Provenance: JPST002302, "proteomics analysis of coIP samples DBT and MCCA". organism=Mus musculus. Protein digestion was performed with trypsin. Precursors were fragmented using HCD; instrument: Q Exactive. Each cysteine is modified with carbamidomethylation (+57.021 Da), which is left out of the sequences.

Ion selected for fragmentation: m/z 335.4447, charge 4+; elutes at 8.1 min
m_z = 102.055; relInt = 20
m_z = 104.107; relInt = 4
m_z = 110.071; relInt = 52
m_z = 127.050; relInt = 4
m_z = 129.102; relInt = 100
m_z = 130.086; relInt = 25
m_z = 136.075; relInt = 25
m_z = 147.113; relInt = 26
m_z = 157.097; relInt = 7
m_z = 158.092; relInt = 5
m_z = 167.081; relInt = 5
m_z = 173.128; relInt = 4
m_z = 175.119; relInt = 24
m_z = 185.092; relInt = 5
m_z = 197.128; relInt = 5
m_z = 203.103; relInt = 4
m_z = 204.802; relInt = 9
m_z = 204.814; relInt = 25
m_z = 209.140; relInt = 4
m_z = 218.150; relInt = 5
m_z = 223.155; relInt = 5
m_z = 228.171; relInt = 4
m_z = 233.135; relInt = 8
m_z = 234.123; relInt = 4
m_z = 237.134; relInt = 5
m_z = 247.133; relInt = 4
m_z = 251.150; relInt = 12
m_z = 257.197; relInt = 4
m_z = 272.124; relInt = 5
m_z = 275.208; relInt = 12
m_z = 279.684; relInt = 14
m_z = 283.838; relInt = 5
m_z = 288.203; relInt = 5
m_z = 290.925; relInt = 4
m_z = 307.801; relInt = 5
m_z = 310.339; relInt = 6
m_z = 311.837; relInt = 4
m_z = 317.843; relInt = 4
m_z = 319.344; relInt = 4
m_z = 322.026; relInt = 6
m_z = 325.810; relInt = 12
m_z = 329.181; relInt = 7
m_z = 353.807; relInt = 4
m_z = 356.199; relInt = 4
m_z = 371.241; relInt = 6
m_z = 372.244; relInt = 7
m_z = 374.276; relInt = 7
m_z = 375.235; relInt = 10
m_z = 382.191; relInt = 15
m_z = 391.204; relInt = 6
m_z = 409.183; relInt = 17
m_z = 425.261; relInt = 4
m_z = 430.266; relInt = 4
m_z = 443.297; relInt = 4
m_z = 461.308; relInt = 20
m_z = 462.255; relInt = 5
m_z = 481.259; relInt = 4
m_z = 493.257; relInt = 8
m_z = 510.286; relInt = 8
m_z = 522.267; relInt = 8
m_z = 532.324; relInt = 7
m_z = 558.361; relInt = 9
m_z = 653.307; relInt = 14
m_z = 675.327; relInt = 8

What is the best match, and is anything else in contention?
1. KMLHVGDPSVKK 99%

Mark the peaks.
110.071 Imm-H; 129.102 y1-H2O; 130.086 y1-NH3; 147.113 y1; 247.133 b4-NH3++; 257.197 y2-H2O; 272.124 internal VGD; 275.208 y2; 279.684 y5++; 356.199 b3-NH3; 374.276 y3; 382.191 internal MLH; 391.204 b7++; 409.183 internal HVGD; 443.297 y4-H2O; 461.308 y4; 481.259 internal MLHV; 493.257 b4-NH3; 510.286 b4; 558.361 y5

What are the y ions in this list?
y1, y2, y3, y4 and y5.

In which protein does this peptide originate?
Plakophilin-2 (Pkp2, Q9CQ73), residues 650 to 661.

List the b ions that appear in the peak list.
b4 and b7.